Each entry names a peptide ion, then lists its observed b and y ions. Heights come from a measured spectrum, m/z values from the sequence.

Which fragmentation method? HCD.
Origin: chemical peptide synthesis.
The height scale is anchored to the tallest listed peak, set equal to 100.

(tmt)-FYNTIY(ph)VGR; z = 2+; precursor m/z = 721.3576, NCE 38
175.119	100	y1
232.140	62	y2
331.209	25	y3
377.239	83	b1
540.302	40	b2
574.238	23	y4
654.345	48	b3
687.323	15	y5
755.393	76	b4
788.370	21	y6
868.477	45	b5
902.413	18	y7
1065.476	33	y8
1111.506	19	b6
1210.575	5	b7

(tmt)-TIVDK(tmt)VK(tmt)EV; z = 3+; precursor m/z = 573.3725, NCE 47
118.086	3	y1
331.218	100	b1
444.302	73	b2
508.331	23	b5²⁺
530.860	31	y5²⁺
543.370	34	b3
557.865	10	b6²⁺
588.374	8	y6²⁺
604.387	63	y3
637.908	12	y7²⁺
658.397	89	b4
694.450	7	y8²⁺
703.455	24	y4

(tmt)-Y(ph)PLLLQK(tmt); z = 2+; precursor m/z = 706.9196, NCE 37
376.276	48	y1
470.823	6	y6²⁺
473.200	100	b1
504.334	36	y2
570.253	5	b2
617.418	32	y3
683.337	16	b3
730.502	17	y4
796.421	19	b4
843.586	3	y5
909.505	12	b5
940.639	48	y6
1037.563	6	b6

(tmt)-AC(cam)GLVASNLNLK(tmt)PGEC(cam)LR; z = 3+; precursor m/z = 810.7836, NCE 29
175.119	24	y1
288.203	4	y2
301.207	21	b1
448.234	16	y3
461.238	11	b2
518.259	9	b3
544.808	9	y7²⁺
577.276	1	y4
601.350	12	y8²⁺
631.344	33	b4
634.298	3	y5
658.371	9	y9²⁺
714.913	9	y10²⁺
730.412	33	b5
731.350	100	y6
771.935	3	y11²⁺
801.449	24	b6
815.451	8	y12²⁺
850.500	83	b12²⁺
888.481	10	b7
900.504	11	y14²⁺
927.537	2	b14²⁺
957.046	3	y15²⁺
985.556	12	y16²⁺
992.059	10	b15²⁺
1002.524	21	b8
1065.572	19	y17²⁺
1072.074	4	b16²⁺
1088.608	18	y7
1115.608	9	b9
1128.616	20	b17²⁺
1201.693	11	y8
1229.651	11	b10
1315.735	16	y9
1342.735	9	b11
1428.819	4	y10
1542.862	10	y11
1629.894	6	y12
1700.932	8	y13
1800.000	2	y14

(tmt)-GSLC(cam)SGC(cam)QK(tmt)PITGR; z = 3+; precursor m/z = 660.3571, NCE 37
175.119	48	y1
232.140	15	y2
287.192	13	b1
333.188	20	y3
374.224	22	b2
446.272	4	y4
450.795	8	y6²⁺
487.308	32	b3
514.824	7	y7²⁺
543.325	86	y5
594.840	5	y8²⁺
623.350	11	y9²⁺
647.338	27	b4
666.866	13	y10²⁺
718.873	100	b9²⁺
734.370	14	b5
746.882	18	y11²⁺
767.400	4	b10²⁺
791.392	24	b6
803.424	12	y12²⁺
823.942	25	b11²⁺
846.940	15	y13²⁺
874.465	10	b12²⁺
900.583	8	y6
902.976	42	b13²⁺
951.423	12	b7
1028.641	4	y7
1079.481	16	b8
1188.672	3	y8
1245.693	6	y9
1332.726	7	y10
1492.756	5	y11

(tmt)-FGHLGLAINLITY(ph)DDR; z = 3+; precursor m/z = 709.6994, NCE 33
175.119	16	y1
286.163	14	b3²⁺
290.146	17	y2
342.705	10	b4²⁺
371.216	82	b5²⁺
427.758	67	b6²⁺
434.260	3	b2
463.276	100	b7²⁺
519.819	18	b8²⁺
571.319	23	b3
576.840	57	b9²⁺
633.382	24	b10²⁺
648.203	8	y4
684.403	7	b4
741.424	7	b5
749.250	41	y5
854.509	8	b6
862.334	48	y6
925.546	12	b7
975.418	17	y7
1089.461	35	y8
1152.673	3	b9
1202.545	12	y9
1443.688	4	y12